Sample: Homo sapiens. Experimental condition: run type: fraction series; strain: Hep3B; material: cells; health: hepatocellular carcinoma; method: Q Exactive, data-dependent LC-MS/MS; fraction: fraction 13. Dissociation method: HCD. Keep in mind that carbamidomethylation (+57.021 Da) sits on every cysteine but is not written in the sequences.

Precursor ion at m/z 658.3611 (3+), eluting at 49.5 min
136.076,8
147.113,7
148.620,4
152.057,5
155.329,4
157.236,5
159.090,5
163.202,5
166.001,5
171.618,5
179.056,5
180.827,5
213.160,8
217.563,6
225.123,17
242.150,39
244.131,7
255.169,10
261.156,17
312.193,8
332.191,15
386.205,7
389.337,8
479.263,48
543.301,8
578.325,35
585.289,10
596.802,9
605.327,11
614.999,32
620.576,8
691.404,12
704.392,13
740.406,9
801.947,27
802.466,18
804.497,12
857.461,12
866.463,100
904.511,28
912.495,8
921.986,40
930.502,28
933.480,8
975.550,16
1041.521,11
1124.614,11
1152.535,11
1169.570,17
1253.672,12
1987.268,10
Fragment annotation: {"y_1+": 147.113, "int VL": 213.160, "b_2-NH3+": 225.123, "b_2+": 242.150, "y_2-NH3+": 244.131, "y_2+": 261.156, "y_3+": 332.191, "y_4+": 479.263, "y_5+": 578.325, "b_10++": 585.289, "y_6+": 691.404, "y_14++": 801.947, "y_7+": 804.497, "y_15-H2O++": 857.461, "y_15++": 866.463, "y_16-NH3++": 921.986, "y_16++": 930.502, "b_10-NH3+": 1152.535, "b_10+": 1169.570}
Ranking:
  LQEDELRDAVLLVFANK (very high)
Mods: none | Calculated monoisotopic mass: 1972.0629 Da | Error: -0.7 ppm | Intensity explained: 60% | Backbone bonds with an ion: 10 of 16 | Protein's organism: Homo sapiens | Neutral mass: 1972.061 Da